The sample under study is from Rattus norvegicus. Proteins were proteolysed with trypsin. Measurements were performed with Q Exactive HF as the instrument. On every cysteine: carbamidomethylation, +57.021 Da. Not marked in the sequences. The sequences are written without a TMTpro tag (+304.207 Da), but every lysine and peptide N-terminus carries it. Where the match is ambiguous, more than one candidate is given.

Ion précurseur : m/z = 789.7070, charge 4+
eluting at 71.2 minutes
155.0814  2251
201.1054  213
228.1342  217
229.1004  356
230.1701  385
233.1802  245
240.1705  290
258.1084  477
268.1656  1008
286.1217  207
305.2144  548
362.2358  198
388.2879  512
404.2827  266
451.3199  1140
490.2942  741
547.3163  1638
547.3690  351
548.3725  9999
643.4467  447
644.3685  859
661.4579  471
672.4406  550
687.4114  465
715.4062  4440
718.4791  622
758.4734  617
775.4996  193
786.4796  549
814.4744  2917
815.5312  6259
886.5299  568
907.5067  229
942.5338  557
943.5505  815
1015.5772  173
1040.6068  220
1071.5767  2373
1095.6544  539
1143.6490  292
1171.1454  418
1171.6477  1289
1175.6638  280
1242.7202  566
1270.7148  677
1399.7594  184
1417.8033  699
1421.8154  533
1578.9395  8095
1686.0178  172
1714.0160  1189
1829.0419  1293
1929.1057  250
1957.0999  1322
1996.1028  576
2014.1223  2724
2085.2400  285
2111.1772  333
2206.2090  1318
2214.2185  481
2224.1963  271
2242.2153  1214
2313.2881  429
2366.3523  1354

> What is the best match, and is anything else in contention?
GQGPAVQEPLKDQGPMVPGLPK (0.99)

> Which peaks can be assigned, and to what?
451.3199 [y1], 548.3725 [y2], 661.4579 [y3], 718.4791 [y4], 815.5312 [y5], 2085.2400 [y14], 362.2358 [b1], 490.2942 [b2], 547.3163 [b3], 644.3685 [b4], 715.4062 [b5], 814.4744 [b6], 942.5338 [b7], 1071.5767 [b8], 1714.0160 [b11], 1829.0419 [b12], 1957.0999 [b13], 2014.1223 [b14], 2111.1772 [b15], 2242.2153 [b16], 1171.1454 [b17++], 643.4467 [y3-H2O], 1996.1028 [b14-H2O], 2224.1963 [b16-H2O], 687.4114 [a5], 786.4796 [a6], 1686.0178 [a11], 1929.1057 [a13], 2214.2185 [a16], 155.0814 [internal GP], 201.1054 [internal PM-CO], 228.1342 [internal VQ], 229.1004 [internal PM], 258.1084 [internal QE], 268.1656 [internal PAV], 286.1217 [internal GPM], 758.4734 [internal PLKD], 886.5299 [internal PLKDQ], 943.5505 [internal PLKDQG], 305.2144 [whole tag]

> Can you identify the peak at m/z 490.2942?
Identity of m/z 490.2942: b2 - the first 2 residues (GQ), charge 1+.

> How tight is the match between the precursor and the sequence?
Calculation gives m/z 789.7071, hence an error of -0.2 ppm.

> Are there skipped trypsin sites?
After K11; 1 in total.

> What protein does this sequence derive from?
Microtubule-associated protein 6 (Map6, Q63560), residues 646 to 667.